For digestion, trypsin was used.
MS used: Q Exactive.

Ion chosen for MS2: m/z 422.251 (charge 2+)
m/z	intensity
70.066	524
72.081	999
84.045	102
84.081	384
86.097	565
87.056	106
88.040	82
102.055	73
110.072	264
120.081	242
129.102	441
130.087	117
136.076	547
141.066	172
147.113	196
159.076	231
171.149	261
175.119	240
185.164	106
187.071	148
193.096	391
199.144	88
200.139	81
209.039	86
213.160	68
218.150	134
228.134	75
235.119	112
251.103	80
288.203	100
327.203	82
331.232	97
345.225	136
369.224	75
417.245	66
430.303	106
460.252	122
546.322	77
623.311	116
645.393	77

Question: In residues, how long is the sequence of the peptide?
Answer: 8 residues long.

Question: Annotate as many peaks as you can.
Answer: 72.081 (imm V), 84.045 (imm E-H2O), 84.081 (imm K-NH3), 86.097 (imm L/I), 87.056 (imm N), 102.055 (imm E), 129.102 (y1-H2O), 130.087 (y1-NH3), 147.113 (y1), 159.076 (a2), 187.071 (b2), 200.139 (y2-H2O), 218.150 (y2), 327.203 (internal NIV), 331.232 (y3), 430.303 (y4)

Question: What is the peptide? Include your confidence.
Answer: GENIVIAK (0.99)

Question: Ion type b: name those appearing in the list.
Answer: b2.

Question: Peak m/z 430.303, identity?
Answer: m/z 430.303 corresponds to y4, i.e. the last 4 residues (VIAK), charge 1+.

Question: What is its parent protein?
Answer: Protein disulfide-isomerase (M513_04105, A0A085NG06), residues 408 to 415.

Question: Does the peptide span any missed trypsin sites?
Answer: There are none.